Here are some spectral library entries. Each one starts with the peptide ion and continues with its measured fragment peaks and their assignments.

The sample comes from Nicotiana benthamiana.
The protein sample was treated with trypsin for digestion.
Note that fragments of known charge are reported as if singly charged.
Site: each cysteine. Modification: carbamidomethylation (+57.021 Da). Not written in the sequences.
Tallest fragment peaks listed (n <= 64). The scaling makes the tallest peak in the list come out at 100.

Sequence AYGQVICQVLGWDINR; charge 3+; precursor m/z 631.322
<peaks>
101.060: I = 4
101.071: I = 6 imm Q
109.065: I = 8
111.044: I = 5
111.080: I = 5
113.059: I = 9
115.075: I = 8
120.081: I = 8
123.080: I = 20
125.060: I = 4
127.075: I = 5
133.043: I = 6 imm C(cam)
136.076: I = 9 imm Y
137.096: I = 7
139.075: I = 8
141.091: I = 5
153.055: I = 4
153.091: I = 4
155.070: I = 4
155.106: I = 4
157.086: I = 3
159.091: I = 7 imm W
165.091: I = 4
169.086: I = 14
175.119: I = 5 y1
179.106: I = 3
181.085: I = 3
183.101: I = 3
187.144: I = 3
191.107: I = 4
195.101: I = 4
197.118: I = 3
201.123: I = 6
207.112: I = 11 a2
209.117: I = 4
233.117: I = 3
235.108: I = 6 b2
237.112: I = 3
244.108: I = 3 int. GW
251.127: I = 3
253.142: I = 3
255.121: I = 3
285.156: I = 4 int. GQV
289.096: I = 5 int. CQ
292.131: I = 4 b3
312.154: I = 3
388.164: I = 3 int. CQV
402.247: I = 10 y3
420.189: I = 3 b4
501.250: I = 4 b5-H2O
517.272: I = 16 y4
519.254: I = 12 b5
609.853: I = 3
633.340: I = 3
686.326: I = 3 y5-NH3
703.350: I = 14 y5
760.372: I = 85 y6
819.471: I = 8
873.455: I = 46 y7
920.430: I = 12 b8
972.527: I = 9 y8
1019.495: I = 7 b9
1033.607: I = 3
1262.740: I = 100
</peaks>
Est. probability: 99%

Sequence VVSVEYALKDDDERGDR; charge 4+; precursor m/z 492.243
<peaks>
102.055: I = 7 imm E
115.087: I = 5
120.081: I = 15
129.102: I = 28
130.086: I = 5
136.076: I = 9 imm Y
143.118: I = 5
147.076: I = 4
147.113: I = 17
157.133: I = 15 int. AL-CO
159.076: I = 21
159.113: I = 46 int. VS-CO
171.149: I = 50 a2
175.119: I = 24 y1
178.053: I = 6
183.149: I = 20
185.128: I = 10 int. AL
187.071: I = 16
187.108: I = 21 int. VS
199.144: I = 15 b2
199.180: I = 4
211.144: I = 10
226.155: I = 6
254.150: I = 6
277.122: I = 7
280.047: I = 5
300.155: I = 7
312.019: I = 13
316.150: I = 7 int. SVE
322.187: I = 9
431.686: I = 6 y7^2
435.738: I = 4
451.232: I = 12
483.258: I = 7
483.296: I = 5
483.799: I = 6
521.904: I = 4
522.272: I = 26
557.304: I = 4
573.283: I = 6
580.277: I = 9
632.311: I = 48 y5
676.365: I = 4
678.382: I = 9
685.297: I = 80
730.425: I = 7
742.381: I = 10
747.338: I = 6 y6
765.416: I = 5
773.415: I = 65
798.380: I = 54
836.456: I = 5
977.394: I = 11 y8
1105.489: I = 15 y9
1136.517: I = 5
1218.571: I = 24 y10
1289.608: I = 43 y11
1301.707: I = 15
1452.670: I = 75 y12
1474.754: I = 9
1563.702: I = 23 y13-H2O
1581.714: I = 100 y13
1680.782: I = 18 y14
1767.815: I = 63 y15
</peaks>
Est. probability: 99%

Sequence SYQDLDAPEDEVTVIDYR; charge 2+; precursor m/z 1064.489
<peaks>
101.071: I = 8 imm Q
136.076: I = 2 imm Y
175.119: I = 2 y1
223.108: I = 9 a2
227.066: I = 1
229.118: I = 1 int. DL
244.093: I = 10 int. QD
251.102: I = 5 b2
292.129: I = 2 int. YQ
338.182: I = 24 y2
340.150: I = 1
344.145: I = 1 int. DLD
357.177: I = 3 int. QDL
379.161: I = 5 b3
407.156: I = 3 int. YQD
409.172: I = 1
415.182: I = 2 int. DLDA
453.209: I = 9 y3
454.189: I = 2
455.176: I = 3
461.202: I = 1
471.172: I = 1 int. PEDE
472.204: I = 6 int. QDLD
476.177: I = 2 b4-H2O
477.158: I = 1 b4-NH3
494.188: I = 14 b4
502.215: I = 1
526.212: I = 1
543.239: I = 2
562.250: I = 1
566.292: I = 11 y4
570.241: I = 2 int. PEDEV
576.229: I = 1
579.276: I = 4 a5
589.259: I = 3 b5-H2O
607.271: I = 5 b5
665.360: I = 4 y5
676.290: I = 1
680.251: I = 2
704.285: I = 4 b6-H2O
722.298: I = 5 b6
766.408: I = 10 y6
775.321: I = 4 b7-H2O
793.335: I = 6 b7
865.478: I = 4 y7
994.519: I = 6 y8
1076.537: I = 12
1109.545: I = 5 y9
1238.588: I = 3 y10
1317.634: I = 2 y11-H2O
1335.641: I = 100 y11
1406.678: I = 29 y12
1409.609: I = 2
1503.696: I = 1 y13-H2O
1521.705: I = 29 y13
1634.790: I = 6 y14
1683.868: I = 1
1749.816: I = 8 y15
1780.923: I = 4
1859.863: I = 2 y16-H2O
2127.051: I = 7
2382.198: I = 1
</peaks>
Est. probability: 99%

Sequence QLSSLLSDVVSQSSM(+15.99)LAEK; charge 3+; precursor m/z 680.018
<peaks>
101.071: I = 9 a1
102.055: I = 10 imm E
120.081: I = 25
129.102: I = 14 y1-H2O
133.086: I = 7
136.076: I = 13
143.118: I = 9
146.096: I = 27
147.113: I = 19 y1
148.060: I = 50
169.134: I = 8
171.113: I = 8
175.119: I = 10
185.165: I = 11
197.128: I = 9
213.160: I = 12
242.150: I = 11 b2
245.165: I = 58
261.144: I = 100
270.144: I = 20
272.125: I = 8
273.160: I = 22
288.155: I = 12
294.183: I = 13
327.202: I = 10
347.192: I = 8 y3
360.191: I = 13
368.192: I = 8
386.204: I = 7
398.240: I = 19
429.739: I = 13
473.275: I = 8
480.268: I = 8
500.777: I = 9
544.309: I = 21
615.349: I = 32
694.345: I = 8 y6
714.415: I = 27
717.384: I = 11
745.387: I = 10
781.375: I = 27 y7
826.430: I = 12 b8-H2O
830.441: I = 11
840.461: I = 16
844.442: I = 34 b8
858.475: I = 11
901.480: I = 7
909.434: I = 10 y8
911.498: I = 45
925.500: I = 9 b9-H2O
929.509: I = 52
932.474: I = 12 y9-CH4SO
943.516: I = 14 b9
959.530: I = 42
982.535: I = 43
996.466: I = 39 y9
999.480: I = 13
1000.549: I = 48
1072.619: I = 8
1081.603: I = 15
1086.509: I = 78
1095.530: I = 8 y10
1099.615: I = 21
1245.667: I = 11
</peaks>
Est. probability: 99%

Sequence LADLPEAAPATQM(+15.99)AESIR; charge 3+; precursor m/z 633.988
<peaks>
101.071: I = 11 imm Q
120.081: I = 17
129.102: I = 12
136.076: I = 52
141.102: I = 7
143.118: I = 8
147.113: I = 7
157.133: I = 15 a2
169.097: I = 10
175.119: I = 24 y1
181.097: I = 18
183.149: I = 9
185.128: I = 15 b2
185.165: I = 7
190.053: I = 15
199.181: I = 7
201.123: I = 10
211.144: I = 7
227.103: I = 15
244.166: I = 7
252.134: I = 7
280.165: I = 9
292.129: I = 32
298.140: I = 25 int. PEA
300.155: I = 64 b3
369.178: I = 28 int. PEAA
375.235: I = 10 y3
385.244: I = 14
504.280: I = 7 y4
521.234: I = 8
571.321: I = 11
575.315: I = 29 y5
618.772: I = 10
624.772: I = 15
658.351: I = 13 y6-CH4SO
668.326: I = 11
685.363: I = 15
701.396: I = 11
710.371: I = 8 b7
722.348: I = 22 y6
743.411: I = 7
781.411: I = 11 b8
785.433: I = 8
786.409: I = 7 y7-CH4SO
820.428: I = 8
850.412: I = 7 y7
887.461: I = 9 y8-CH4SO
906.468: I = 18
951.455: I = 14 y8
959.490: I = 7
977.505: I = 52
1022.503: I = 7
1037.535: I = 7
1055.548: I = 25 y10-CH4SO
1077.540: I = 16
1101.535: I = 39 y10-H2O
1119.546: I = 100 y10
1190.583: I = 7 y11
1206.522: I = 11
1222.555: I = 12
1249.553: I = 17
1282.641: I = 7
1469.719: I = 8
1487.709: I = 11 y14
</peaks>
Est. probability: 99%